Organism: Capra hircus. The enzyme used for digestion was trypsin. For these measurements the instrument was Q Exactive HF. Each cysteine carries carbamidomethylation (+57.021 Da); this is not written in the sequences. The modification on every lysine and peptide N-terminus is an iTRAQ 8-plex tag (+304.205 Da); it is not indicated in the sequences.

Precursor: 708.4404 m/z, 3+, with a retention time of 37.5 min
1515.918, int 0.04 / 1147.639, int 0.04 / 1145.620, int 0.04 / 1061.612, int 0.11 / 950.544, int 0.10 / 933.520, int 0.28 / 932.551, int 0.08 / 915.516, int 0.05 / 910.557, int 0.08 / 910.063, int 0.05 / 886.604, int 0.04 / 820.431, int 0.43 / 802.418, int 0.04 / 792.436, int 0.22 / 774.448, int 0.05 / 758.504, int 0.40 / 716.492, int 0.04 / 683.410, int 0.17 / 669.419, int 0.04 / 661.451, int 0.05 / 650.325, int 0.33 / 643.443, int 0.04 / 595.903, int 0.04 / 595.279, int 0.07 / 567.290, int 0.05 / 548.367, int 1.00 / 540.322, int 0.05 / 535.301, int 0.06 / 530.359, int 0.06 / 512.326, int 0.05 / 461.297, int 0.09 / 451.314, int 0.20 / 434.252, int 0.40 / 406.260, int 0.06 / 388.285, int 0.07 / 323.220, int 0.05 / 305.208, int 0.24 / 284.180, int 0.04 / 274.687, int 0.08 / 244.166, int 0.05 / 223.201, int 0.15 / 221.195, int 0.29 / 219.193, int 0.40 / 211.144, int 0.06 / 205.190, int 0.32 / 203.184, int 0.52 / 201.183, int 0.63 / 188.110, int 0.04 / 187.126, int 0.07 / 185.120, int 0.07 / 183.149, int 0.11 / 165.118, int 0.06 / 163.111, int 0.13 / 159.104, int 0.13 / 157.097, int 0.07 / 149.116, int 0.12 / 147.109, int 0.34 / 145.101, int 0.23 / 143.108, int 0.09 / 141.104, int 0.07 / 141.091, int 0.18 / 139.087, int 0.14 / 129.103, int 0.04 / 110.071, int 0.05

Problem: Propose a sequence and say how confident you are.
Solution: ETDGILKPLPK
Estimated confidence: firm
Close rivals: nothing close

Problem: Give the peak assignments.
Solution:
m/z 274.687: y2^2+
m/z 305.208: tag ion
m/z 406.260: a1
m/z 434.252: b1
m/z 451.314: y1
m/z 530.359: y2-H2O
m/z 535.301: b2
m/z 548.367: y2
m/z 595.903: y5^2+
m/z 643.443: y3-H2O
m/z 650.325: b3
m/z 661.451: y3
m/z 683.410: b7^2+
m/z 716.492: GILK internal
m/z 758.504: y4
m/z 792.436: a5
m/z 802.418: b5-H2O
m/z 820.431: b5
m/z 933.520: b6

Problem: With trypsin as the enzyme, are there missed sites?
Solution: No site was missed.

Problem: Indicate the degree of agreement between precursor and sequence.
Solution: The calculated m/z is 708.4449, so the error is -6.4 ppm.